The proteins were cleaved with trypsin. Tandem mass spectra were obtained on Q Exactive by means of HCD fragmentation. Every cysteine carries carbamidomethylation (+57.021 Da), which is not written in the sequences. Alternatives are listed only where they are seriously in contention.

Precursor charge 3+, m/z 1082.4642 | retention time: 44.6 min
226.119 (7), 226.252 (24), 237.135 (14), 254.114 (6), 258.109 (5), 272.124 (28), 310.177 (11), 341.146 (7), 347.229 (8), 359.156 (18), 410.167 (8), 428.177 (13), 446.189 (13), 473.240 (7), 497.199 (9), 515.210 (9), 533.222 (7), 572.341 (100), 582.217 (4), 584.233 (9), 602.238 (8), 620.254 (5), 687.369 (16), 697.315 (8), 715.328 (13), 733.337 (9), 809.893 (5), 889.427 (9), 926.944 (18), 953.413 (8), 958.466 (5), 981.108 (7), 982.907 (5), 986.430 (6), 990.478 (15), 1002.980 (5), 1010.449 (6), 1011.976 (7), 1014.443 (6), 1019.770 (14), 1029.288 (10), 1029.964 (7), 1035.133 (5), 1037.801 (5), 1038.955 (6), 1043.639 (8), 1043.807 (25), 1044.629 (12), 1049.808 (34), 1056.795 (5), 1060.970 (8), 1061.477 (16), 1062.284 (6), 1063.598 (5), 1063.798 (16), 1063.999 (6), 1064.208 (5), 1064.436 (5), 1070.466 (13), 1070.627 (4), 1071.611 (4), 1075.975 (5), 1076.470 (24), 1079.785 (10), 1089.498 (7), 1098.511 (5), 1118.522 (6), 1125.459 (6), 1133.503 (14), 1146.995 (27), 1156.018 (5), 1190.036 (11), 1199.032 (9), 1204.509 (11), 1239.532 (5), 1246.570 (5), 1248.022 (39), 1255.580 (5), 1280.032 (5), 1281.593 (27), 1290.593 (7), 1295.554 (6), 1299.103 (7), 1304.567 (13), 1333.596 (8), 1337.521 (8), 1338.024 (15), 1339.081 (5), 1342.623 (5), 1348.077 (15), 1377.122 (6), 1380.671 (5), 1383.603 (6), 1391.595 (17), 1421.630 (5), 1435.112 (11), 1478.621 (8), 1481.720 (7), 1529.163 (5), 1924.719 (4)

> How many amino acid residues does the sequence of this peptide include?
Number of residues: 30.

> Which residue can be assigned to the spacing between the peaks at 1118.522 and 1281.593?
Observed 163.071, residue mass 163.063, matched to tyrosine (Y).

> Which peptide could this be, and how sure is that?
#1 STTSSSSLSDGDTS[+79.9663]PHHTVYQTSDDPQTVK, probability 0.95

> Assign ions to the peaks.
- 226.12: internal-PQ
- 272.12: b3-H2O
- 341.15: internal-DPQ
- 347.23: y3
- 359.16: b4-H2O
- 446.19: b5-H2O
- 533.22: b6-H2O
- 572.34: y5
- 620.25: b7-H2O
- 687.37: y6
- 733.34: b8-H2O
- 809.89: y14(2+)
- 889.43: y8
- 926.94: y16(2+)
- 953.41: b10
- 982.91: b19(2+)
- 990.48: y9
- 1010.45: y17(2+)
- 1011.98: y18-H3PO4(2+)
- 1019.77: y28(3+)
- 1049.81: prec-H3PO4(3+)
- 1060.97: y18(2+)
- 1061.48: y18(2+) iso1
- 1064.44: b20(2+)
- 1076.47: prec-H2O(3+)
- 1118.52: y10
- 1125.46: b12
- 1147.00: y20(2+)
- 1199.03: y22-H3PO4(2+)
- 1204.51: y21(2+)
- 1239.53: y22-NH3(2+)
- 1248.02: y22(2+)
- 1255.58: y23-H3PO4(2+)
- 1280.03: b24(2+)
- 1281.59: y11
- 1295.55: y23-H2O(2+)
- 1299.10: y24-H3PO4(2+)
- 1304.57: y23(2+)
- 1337.52: b25(2+)
- 1338.02: b25(2+) iso1
- 1339.08: y24-H2O(2+)
- 1342.62: y25-H3PO4(2+)
- 1348.08: y24(2+)
- 1380.67: y12
- 1391.60: y25(2+)
- 1435.11: y26(2+)
- 1478.62: y27(2+)
- 1481.72: y13
- 1529.16: y28(2+)